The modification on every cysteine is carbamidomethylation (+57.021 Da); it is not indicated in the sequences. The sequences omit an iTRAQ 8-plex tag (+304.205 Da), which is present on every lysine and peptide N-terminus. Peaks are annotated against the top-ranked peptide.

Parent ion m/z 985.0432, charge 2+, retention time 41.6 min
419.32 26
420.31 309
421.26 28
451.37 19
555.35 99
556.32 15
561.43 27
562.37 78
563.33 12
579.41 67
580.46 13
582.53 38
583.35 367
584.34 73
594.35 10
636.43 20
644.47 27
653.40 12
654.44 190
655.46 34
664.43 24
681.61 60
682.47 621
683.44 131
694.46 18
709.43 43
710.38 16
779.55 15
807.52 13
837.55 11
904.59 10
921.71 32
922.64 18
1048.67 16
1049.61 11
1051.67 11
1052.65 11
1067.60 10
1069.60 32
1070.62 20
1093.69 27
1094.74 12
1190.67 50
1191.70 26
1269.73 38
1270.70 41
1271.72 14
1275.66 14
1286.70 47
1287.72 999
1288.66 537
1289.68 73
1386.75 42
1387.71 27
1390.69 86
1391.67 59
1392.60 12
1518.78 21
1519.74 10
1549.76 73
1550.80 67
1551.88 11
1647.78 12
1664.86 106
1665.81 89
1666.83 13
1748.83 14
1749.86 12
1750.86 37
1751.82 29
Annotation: 579.41: y2 | 807.52: y4 | 921.71: y5 | 1093.69: y7 | 1190.67: y8 | 1287.72: y9 | 644.47: y9++ | 1386.75: y10 | 1549.76: y11 | 420.31: b1 | 583.35: b2 | 682.47: b3 | 1275.66: b9 | 1390.69: b10 | 1518.78: b11 | 561.43: y2-H2O | 562.37: y2-NH3 | 1269.73: y9-H2O | 1270.70: y9-NH3 | 664.43: b3-H2O | 555.35: a2 | 654.44: a3 | 421.26: b1 M+1 | 563.33: y2-NH3 M+1 | 580.46: y2 M+1 | 584.34: b2 M+1 | 683.44: b3 M+1 | 922.64: y5 M+1 | 1094.74: y7 M+1 | 1191.70: y8 M+1 | 1271.72: y9-NH3 M+1 | 1288.66: y9 M+1 | 1387.71: y10 M+1 | 1391.67: b10 M+1 | 1519.74: b11 M+1 | 1550.80: y11 M+1
Sequences that fit:
1. DYVPPTANLDQK | very high, 99%
Molecular formula: C74[13C]14H141N21[15N]2O27; Monoisotopic mass: 1968.0778 Da; Precursor error: -3.0 ppm; Intensity explained: 82%; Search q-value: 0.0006; From protein: Staphylococcal nuclease domain-containing protein 1 (Snd1, Q66X93); Location: 327-338; Observed mass: 1968.072 Da

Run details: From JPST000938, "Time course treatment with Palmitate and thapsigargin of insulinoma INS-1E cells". The specimen is from Rattus rattus. Sample details: material: INS-1E insulinoma cells; strain: INS-1E. Digestion: trypsin. Tandem mass spectra were obtained on LTQ Orbitrap Velos by means of CID fragmentation. Fragment tolerance: 0.5 m/z.